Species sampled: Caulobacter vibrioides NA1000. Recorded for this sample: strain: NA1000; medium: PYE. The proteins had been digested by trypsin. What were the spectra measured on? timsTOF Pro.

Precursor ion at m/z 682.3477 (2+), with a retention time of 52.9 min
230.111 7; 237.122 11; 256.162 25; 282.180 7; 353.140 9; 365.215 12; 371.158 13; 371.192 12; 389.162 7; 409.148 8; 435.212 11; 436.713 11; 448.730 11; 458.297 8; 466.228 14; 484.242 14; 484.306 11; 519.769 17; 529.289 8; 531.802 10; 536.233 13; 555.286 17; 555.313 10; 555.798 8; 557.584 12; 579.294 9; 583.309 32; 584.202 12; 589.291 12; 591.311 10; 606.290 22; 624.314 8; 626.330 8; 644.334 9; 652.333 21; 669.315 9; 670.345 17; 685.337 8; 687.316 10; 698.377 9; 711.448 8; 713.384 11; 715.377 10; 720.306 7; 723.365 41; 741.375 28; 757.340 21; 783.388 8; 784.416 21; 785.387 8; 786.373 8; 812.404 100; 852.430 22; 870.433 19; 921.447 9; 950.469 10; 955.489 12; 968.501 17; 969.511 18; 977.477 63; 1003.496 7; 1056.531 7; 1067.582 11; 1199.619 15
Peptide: AALMPDGTIVSAAF - high, 99%
Precursor error: -3.3 ppm | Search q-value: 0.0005 | Protein match: Isoaspartyl peptidase (CCNA_00096, A0A0H3C578) | Protein's organism: Caulobacter vibrioides | Neutral mass: 1362.681 Da | Residues whose order the peaks leave open: A1-L3, P5-T8, A13-F14
Assignments:
230.111 7 <none>; 237.122 11 <y2>; 256.162 25 <b3>; 282.180 7 <none>; 353.140 9 <none>; 365.215 12 <none>; 371.158 13 <none>; 371.192 12 <none>; 389.162 7 <none>; 409.148 8 <none>; 435.212 11 <none>; 436.713 11 <none>; 448.730 11 <none>; 458.297 8 <none>; 466.228 14 <none>; 484.242 14 <none>; 484.306 11 <none>; 519.769 17 <none>; 529.289 8 <none>; 531.802 10 <none>; 536.233 13 <none>; 555.286 17 <none>; 555.313 10 <none>; 555.798 8 <none>; 557.584 12 <none>; 579.294 9 <none>; 583.309 32 <none>; 584.202 12 <none>; 589.291 12 <none>; 591.311 10 <none>; 606.290 22 <none>; 624.314 8 <none>; 626.330 8 <none>; 644.334 9 <none>; 652.333 21 <none>; 669.315 9 <none>; 670.345 17 <none>; 685.337 8 <none>; 687.316 10 <none>; 698.377 9 <none>; 711.448 8 <none>; 713.384 11 <none>; 715.377 10 <none>; 720.306 7 <none>; 723.365 41 <none>; 741.375 28 <none>; 757.340 21 <b8>; 783.388 8 <none>; 784.416 21 <none>; 785.387 8 <none>; 786.373 8 <none>; 812.404 100 <none>; 852.430 22 <b9-H2O>; 870.433 19 <b9>; 921.447 9 <none>; 950.469 10 <none>; 955.489 12 <none>; 968.501 17 <none>; 969.511 18 <b10>; 977.477 63 <y10>; 1003.496 7 <none>; 1056.531 7 <b11>; 1067.582 11 <none>; 1199.619 15 <none>